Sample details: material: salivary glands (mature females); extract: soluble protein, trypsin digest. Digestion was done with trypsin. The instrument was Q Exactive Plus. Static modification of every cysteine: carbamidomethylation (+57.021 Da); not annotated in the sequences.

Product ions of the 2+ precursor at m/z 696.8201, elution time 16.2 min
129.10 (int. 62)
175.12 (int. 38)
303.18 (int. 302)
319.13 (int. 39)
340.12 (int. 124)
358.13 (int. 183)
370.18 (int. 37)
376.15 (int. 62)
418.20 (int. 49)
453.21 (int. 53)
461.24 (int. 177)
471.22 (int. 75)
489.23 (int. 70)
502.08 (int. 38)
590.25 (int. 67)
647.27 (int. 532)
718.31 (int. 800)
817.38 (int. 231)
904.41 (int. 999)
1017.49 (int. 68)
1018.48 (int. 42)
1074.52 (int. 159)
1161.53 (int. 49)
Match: SSGSGISVAGGDDGAR
How sure: firm
Calculated monoisotopic mass: 1391.6277 Da | Precursor mass error: -1.5 ppm | Explained intensity: 92% | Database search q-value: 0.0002 | Order not shown by the fragments: S1-G3, G11-D12, G14-A15
What each peak is:
129.10 (int. 62) = unassigned
175.12 (int. 38) = y1
303.18 (int. 302) = y3
319.13 (int. 39) = b4
340.12 (int. 124) = unassigned
358.13 (int. 183) = b5-H2O
370.18 (int. 37) = unassigned
376.15 (int. 62) = b5
418.20 (int. 49) = y4
453.21 (int. 53) = unassigned
461.24 (int. 177) = a6
471.22 (int. 75) = b6-H2O
489.23 (int. 70) = b6
502.08 (int. 38) = unassigned
590.25 (int. 67) = y6
647.27 (int. 532) = y7
718.31 (int. 800) = y8
817.38 (int. 231) = y9
904.41 (int. 999) = y10
1017.49 (int. 68) = y11
1018.48 (int. 42) = unassigned
1074.52 (int. 159) = y12
1161.53 (int. 49) = y13